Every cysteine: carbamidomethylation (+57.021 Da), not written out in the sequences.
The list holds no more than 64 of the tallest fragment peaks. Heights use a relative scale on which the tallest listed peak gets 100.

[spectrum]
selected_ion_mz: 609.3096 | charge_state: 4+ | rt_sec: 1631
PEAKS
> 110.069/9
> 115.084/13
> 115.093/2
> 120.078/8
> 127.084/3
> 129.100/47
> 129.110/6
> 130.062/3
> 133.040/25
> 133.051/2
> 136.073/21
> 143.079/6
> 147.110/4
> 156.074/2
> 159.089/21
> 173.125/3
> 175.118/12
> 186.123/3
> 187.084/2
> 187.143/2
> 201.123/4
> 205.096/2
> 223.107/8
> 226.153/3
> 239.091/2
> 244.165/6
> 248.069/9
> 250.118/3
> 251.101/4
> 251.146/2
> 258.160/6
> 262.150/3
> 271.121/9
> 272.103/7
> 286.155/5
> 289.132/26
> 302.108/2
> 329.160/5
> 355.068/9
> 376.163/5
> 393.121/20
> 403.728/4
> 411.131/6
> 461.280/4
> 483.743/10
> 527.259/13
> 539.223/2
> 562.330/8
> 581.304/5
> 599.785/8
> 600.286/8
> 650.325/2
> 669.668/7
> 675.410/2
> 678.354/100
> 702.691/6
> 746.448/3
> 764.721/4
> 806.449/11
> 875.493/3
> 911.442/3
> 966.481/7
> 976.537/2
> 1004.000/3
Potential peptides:
#1 (carb)-VWVGKDSQEEEKTEALTSAKR (very likely, 90%)
Modified residues: carbamylation on the N-terminus | Formula: C103H168N30O38 | Calculated mass: 2433.2136 Da | Explained intensity: 14% | Bonds covered: 11 of 20 | Species: Homo sapiens | Precursor neutral mass: 2433.209 Da | Stretches of unproven order: G4-K5, D6-K12, S18-K20
Ion assignments:
| m/z | ion |
|---|---|
| 143.079 | b1 |
| 175.118 | y1 |
| 329.160 | b2 |
| 461.280 | y4 |
| 562.330 | y5 |
| 669.668 | y18^3+ |
| 675.410 | y6 |
| 702.691 | y19^3+ |
| 746.448 | y7 |
| 764.721 | y20^3+ |
| 875.493 | y8 |
| 911.442 | y16^2+ |
| 966.481 | y17-H2O^2+ |
| 976.537 | y9 |
| 1004.000 | y18^2+ |

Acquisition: The origin of the sample is Homo sapiens. Recorded for this sample: material: urine; clinical group: healthy; extract: protein fraction (ultrafiltration retentate, digested); fraction: fraction 7-9; method: LC-MS/MS, Q Exactive. The peptide ions were fragmented by HCD.